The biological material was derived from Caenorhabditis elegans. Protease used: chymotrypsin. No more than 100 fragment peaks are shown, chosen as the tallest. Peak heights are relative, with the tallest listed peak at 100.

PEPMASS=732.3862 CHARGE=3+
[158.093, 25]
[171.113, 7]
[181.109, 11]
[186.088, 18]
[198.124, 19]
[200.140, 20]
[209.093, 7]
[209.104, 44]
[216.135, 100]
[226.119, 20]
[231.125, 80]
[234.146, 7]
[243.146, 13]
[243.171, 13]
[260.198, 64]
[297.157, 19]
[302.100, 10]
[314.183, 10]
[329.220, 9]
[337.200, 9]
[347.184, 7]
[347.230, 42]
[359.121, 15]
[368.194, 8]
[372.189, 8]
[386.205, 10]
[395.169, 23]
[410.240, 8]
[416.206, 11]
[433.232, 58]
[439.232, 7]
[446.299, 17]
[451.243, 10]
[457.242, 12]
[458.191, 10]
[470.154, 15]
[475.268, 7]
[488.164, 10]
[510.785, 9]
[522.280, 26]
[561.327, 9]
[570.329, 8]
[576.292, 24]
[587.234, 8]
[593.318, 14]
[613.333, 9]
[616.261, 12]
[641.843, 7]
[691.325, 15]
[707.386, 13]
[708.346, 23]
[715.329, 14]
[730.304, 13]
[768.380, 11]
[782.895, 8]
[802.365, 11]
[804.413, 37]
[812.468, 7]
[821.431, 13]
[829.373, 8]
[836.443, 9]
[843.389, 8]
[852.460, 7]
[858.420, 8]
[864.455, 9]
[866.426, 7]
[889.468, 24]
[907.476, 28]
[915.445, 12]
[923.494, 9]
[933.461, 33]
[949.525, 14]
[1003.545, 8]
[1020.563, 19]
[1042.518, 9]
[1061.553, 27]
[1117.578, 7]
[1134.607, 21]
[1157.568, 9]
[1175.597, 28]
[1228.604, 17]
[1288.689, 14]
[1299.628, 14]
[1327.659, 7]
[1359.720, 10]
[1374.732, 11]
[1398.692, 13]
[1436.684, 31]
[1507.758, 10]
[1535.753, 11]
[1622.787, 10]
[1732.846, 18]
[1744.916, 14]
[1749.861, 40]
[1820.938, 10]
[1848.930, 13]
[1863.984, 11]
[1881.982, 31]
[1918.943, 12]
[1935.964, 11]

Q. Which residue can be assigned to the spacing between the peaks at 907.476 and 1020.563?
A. The spacing comes out at 113.087. That corresponds to leucine or isoleucine (L/I), residue mass 113.084.

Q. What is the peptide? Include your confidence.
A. NAKHAADKALNKEGGEDVSKL
P(correct): 99%

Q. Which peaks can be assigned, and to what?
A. 158.093: a2+ | 181.109: int HA-CO | 186.088: b2+ | 198.124: int SK-H2O | 200.140: int AK | 209.104: int HA | 216.135: int SK | 243.146: int NK | 243.171: y2-NH3+ | 260.198: y2+ | 302.100: int GED | 314.183: b3+ | 329.220: y3-H2O+ | 337.200: int AKH | 347.230: y3+ | 359.121: int GGED | 372.189: int NKE | 386.205: int AADK | 395.169: int HAAD | 433.232: b4-H2O+ | 446.299: y4+ | 451.243: b4+ | 510.785: b10++ | 522.280: b5+ | 561.327: y5+ | 576.292: b6-NH3+ | 593.318: b6+ | 691.325: b7-NH3+ | 708.346: b7+ | 804.413: y8+ | 836.443: b8+ | 864.455: y17-NH3++ | 866.426: b17-H2O++ | 889.468: b9-H2O+ | 907.476: b9+ | 915.445: y9-H2O+ | 933.461: y9+ | 1003.545: b10-NH3+ | 1020.563: b10+ | 1061.553: y10+ | 1117.578: b11-NH3+ | 1134.607: b11+ | 1175.597: y11+ | 1288.689: y12+ | 1359.720: y13+ | 1732.846: b17-NH3+ | 1744.916: y17+ | 1749.861: b17+ | 1820.938: a18+ | 1848.930: b18+ | 1881.982: y18+ | 1918.943: b19-NH3+ | 1935.964: b19+

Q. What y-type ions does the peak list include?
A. y2, y3, y4, y5, y8, y9, y10, y11, y12, y13, y17 and y18.

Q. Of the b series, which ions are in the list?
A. b2, b3, b4, b5, b6, b7, b8, b9, b10, b11, b17, b18 and b19.

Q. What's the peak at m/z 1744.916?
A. The peak at m/z 1744.916 is y17+: the last 17 residues (AADKALNKEGGEDVSKL), charge 1+.

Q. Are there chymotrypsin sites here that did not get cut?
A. The number of missed sites is 1: after L10.